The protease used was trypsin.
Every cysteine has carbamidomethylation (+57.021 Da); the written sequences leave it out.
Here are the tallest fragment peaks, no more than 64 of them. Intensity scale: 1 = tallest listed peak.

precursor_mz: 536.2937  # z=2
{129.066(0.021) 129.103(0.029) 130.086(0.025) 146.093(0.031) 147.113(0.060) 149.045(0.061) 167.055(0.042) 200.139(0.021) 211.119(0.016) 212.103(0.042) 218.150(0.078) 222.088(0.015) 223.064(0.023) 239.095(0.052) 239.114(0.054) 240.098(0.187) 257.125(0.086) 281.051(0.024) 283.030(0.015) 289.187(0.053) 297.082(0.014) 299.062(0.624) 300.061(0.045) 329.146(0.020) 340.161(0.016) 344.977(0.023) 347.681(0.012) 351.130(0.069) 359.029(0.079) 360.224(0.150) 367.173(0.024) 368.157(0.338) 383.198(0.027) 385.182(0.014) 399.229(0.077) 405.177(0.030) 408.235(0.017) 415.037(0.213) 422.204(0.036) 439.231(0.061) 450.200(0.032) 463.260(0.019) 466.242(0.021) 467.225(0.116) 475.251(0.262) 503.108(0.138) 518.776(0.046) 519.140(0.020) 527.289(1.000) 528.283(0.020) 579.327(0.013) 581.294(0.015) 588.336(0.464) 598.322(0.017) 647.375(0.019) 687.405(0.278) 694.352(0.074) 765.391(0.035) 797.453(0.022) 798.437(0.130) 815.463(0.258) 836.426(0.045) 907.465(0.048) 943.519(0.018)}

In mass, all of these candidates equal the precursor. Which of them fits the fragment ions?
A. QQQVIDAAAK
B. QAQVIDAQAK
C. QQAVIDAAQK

A
The b and y ions that match come to 12 for A, 3 for B and 5 for C.

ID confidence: 99%
Fragment matches: 129.103 y1-H2O; 130.086 y1-NH3; 147.113 y1; 200.139 y2-H2O; 218.150 y2; 239.114 b2-H2O; 240.098 b2-NH3; 257.125 b2; 289.187 y3; 329.146 internal DAAA; 360.224 y4; 367.173 b3-H2O; 368.157 b3-NH3; 385.182 b3; 399.229 y8-H2O(2+); 408.235 y8(2+); 463.260 y9-H2O(2+); 466.242 b4-H2O; 467.225 b4-NH3; 475.251 y5; 527.289 p-H2O(2+); 579.327 b5-H2O; 588.336 y6; 687.405 y7; 694.352 b6-H2O; 765.391 b7-H2O; 797.453 y8-H2O; 798.437 y8-NH3; 815.463 y8; 836.426 b8-H2O; 907.465 b9-H2O; 943.519 y9